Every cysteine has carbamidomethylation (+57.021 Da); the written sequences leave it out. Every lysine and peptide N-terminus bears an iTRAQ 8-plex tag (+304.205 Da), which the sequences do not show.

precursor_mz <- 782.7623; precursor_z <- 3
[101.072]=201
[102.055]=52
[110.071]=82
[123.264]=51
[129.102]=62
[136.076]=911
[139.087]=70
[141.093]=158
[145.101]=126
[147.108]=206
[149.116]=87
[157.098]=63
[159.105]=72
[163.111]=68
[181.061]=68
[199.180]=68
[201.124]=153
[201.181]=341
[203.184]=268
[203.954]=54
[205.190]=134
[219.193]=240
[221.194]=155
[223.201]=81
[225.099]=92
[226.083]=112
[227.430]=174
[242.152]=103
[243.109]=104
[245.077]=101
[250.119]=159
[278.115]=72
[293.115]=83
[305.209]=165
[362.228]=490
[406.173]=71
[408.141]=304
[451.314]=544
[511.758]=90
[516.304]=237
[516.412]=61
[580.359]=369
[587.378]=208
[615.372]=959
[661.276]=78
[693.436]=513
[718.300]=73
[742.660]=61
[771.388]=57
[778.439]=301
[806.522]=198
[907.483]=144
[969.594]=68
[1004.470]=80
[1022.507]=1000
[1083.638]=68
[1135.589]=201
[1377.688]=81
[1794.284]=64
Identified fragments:
y1 +K: 451.31
y2 +E: 580.36
y3 +L: 693.44
y4 +I: 806.52
y5 +Y: 969.59
y6 +N: 1083.64
b1 +G: 362.23
b3 +PG: 516.30
b4 +V: 615.37
b5 +Y: 778.44
b6 +E: 907.48
b7 +D: 1022.51
b8 +L: 1135.59
b10 +QN: 1377.69
a4: 587.38
int(GV-28): 129.10
int(GV): 157.10
int(QN): 243.11
int(ED): 245.08
int(YE): 293.12
int(QNY): 406.17
int(YED): 408.14
int(PGVYED): 661.28
immonium Q: 101.07
immonium E: 102.06
immonium Y: 136.08
intact tag: 305.21
Shortlist:
  GPGVYEDLQNYILEK - 0.99
Molecular formula: C93[13C]14H168N24[15N]2O32 | Share of listed intensity explained: 67% | Bonds covered: 13 of 14 | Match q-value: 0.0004 | Measured neutral mass: 2345.265 Da

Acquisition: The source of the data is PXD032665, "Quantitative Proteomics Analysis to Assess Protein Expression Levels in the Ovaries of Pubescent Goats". The analysed material came from Capra hircus. Conditions of this sample: strain: Anhui white goat; material: ovary; itraq mix: prepubertal and pubertal ovaries. Protease for the digest: trypsin. Recorded on Q Exactive HF.